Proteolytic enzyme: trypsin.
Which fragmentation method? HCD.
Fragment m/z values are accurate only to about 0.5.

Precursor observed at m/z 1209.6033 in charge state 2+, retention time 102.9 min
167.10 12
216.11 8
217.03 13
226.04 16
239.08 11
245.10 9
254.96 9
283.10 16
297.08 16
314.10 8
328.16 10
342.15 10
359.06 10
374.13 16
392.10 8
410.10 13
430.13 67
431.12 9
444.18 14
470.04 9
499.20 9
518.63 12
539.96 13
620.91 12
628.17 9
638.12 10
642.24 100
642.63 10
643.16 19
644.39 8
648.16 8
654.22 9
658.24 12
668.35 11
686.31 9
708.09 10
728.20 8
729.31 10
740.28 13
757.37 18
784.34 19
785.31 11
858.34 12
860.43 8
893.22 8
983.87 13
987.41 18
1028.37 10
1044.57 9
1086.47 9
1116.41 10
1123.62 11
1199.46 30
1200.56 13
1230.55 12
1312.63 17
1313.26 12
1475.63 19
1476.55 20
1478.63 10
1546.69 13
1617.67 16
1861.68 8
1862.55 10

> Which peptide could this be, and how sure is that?
FPQALEDAAYILVMVDPDAPSR
Confidence: 99%
Other contenders: none found

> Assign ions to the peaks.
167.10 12 none
216.11 8 none
217.03 13 a2
226.04 16 none
239.08 11 none
245.10 9 b2
254.96 9 none
283.10 16 none
297.08 16 none
314.10 8 none
328.16 10 none
342.15 10 y3-NH3
359.06 10 y3
374.13 16 none
392.10 8 none
410.10 13 none
430.13 67 y4
431.12 9 y4 iso1
444.18 14 b4
470.04 9 none
499.20 9 none
518.63 12 none
539.96 13 none
620.91 12 none
628.17 9 none
638.12 10 none
642.24 100 y6
642.63 10 none
643.16 19 none
644.39 8 none
648.16 8 none
654.22 9 none
658.24 12 a6
668.35 11 b6-H2O
686.31 9 b6
708.09 10 none
728.20 8 none
729.31 10 none
740.28 13 y7-NH3
757.37 18 y7
784.34 19 b7-NH3
785.31 11 b7-NH3 iso1
858.34 12 none
860.43 8 none
893.22 8 none
983.87 13 none
987.41 18 y9
1028.37 10 none
1044.57 9 none
1086.47 9 y10
1116.41 10 none
1123.62 11 none
1199.46 30 y11
1200.56 13 none
1230.55 12 none
1312.63 17 y12
1313.26 12 none
1475.63 19 y13
1476.55 20 y13 iso1
1478.63 10 none
1546.69 13 y14
1617.67 16 y15
1861.68 8 y17
1862.55 10 y17 iso1

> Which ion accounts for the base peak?
That's y6 at m/z 642.24, in other words the last 6 residues (PDAPSR), charge 1+.

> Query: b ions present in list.
b2, b4 and b6.

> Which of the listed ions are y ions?
y3, y4, y6, y7, y9, y10, y11, y12, y13, y14, y15 and y17.

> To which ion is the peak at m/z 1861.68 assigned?
m/z 1861.68: y17, the last 17 residues (EDAAYILVMVDPDAPSR), charge 1+.